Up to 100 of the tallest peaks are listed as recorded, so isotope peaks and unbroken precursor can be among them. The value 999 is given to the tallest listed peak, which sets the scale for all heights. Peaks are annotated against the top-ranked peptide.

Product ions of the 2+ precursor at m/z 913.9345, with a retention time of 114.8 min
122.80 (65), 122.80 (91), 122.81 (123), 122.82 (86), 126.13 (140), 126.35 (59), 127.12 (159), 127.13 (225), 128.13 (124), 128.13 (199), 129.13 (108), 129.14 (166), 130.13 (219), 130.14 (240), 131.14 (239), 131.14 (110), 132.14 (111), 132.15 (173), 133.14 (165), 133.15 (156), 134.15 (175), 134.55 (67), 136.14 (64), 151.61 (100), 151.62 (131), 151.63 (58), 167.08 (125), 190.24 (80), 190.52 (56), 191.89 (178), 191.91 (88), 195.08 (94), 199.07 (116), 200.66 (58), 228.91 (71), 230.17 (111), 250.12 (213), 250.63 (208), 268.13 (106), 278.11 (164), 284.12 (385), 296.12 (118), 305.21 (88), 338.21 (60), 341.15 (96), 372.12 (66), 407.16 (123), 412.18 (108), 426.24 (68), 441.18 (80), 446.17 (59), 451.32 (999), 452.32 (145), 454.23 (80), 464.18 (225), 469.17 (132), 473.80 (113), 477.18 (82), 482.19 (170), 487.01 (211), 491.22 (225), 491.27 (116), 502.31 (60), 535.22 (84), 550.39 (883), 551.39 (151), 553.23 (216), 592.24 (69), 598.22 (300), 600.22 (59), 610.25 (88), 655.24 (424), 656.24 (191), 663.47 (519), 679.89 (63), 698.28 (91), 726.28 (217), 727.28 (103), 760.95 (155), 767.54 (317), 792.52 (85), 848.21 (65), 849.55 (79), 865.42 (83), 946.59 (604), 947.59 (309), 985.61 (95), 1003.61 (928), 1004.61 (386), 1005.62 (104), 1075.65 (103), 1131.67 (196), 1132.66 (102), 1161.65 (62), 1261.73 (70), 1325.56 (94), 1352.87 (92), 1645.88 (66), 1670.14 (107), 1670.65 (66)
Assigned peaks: 451.32 = y1, 550.39 = y2, 663.47 = y3, 792.52 = y4, 849.55 = y5, 946.59 = y6, 1003.61 = y7, 502.31 = y7^2, 1131.67 = y9, 985.61 = y7-H2O, 372.12 = b3-H3PO4, 469.17 = b4-H3PO4, 598.22 = b5-H3PO4, 655.24 = b6-H3PO4, 726.28 = b7-H3PO4, 284.12 = int PEG, 341.15 = int GPGE, 412.18 = int PEGAG, 305.21 = cleaved tag, 126.13 = reporter, 127.12 = reporter, 127.13 = reporter, 128.13 = reporter, 128.13 = reporter, 129.13 = reporter, 129.14 = reporter, 130.13 = reporter, 130.14 = reporter, 131.14 = reporter, 131.14 = reporter, 132.14 = reporter, 132.15 = reporter, 133.14 = reporter, 133.15 = reporter, 134.15 = reporter, 452.32 = y1 iso1, 551.39 = y2 iso1, 656.24 = b6-H3PO4 iso1, 727.28 = b7-H3PO4 iso1, 947.59 = y6 iso1, 1004.61 = y7 iso1, 1005.62 = y7 iso2
Putative peptide: [+42.0106]-MES[+79.9663]PEGAGPGEIVK[+304.2071]
Conf.: 99%
Competing matches: none close
Molecular formula: C69[13C]7H125N16[15N]2O29PS | Monoisotopic mass: 1825.8494 Da | Intensity explained: 62% | Cleavages seen: 8 of 13 | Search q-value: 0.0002 | Species: Mus musculus | Measured neutral mass: 1825.854 Da | Residues the ladder does not order: M1-E5, G6-A7

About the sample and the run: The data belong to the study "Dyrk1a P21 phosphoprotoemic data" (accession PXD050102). The sample material stems from Mus musculus. Experimental condition: material: whole brain; time: postnatal day 21; extract: phosphopeptide immunoaffinity enrichment. Protease for the digest: trypsin. Instrument: Orbitrap Fusion, HCD.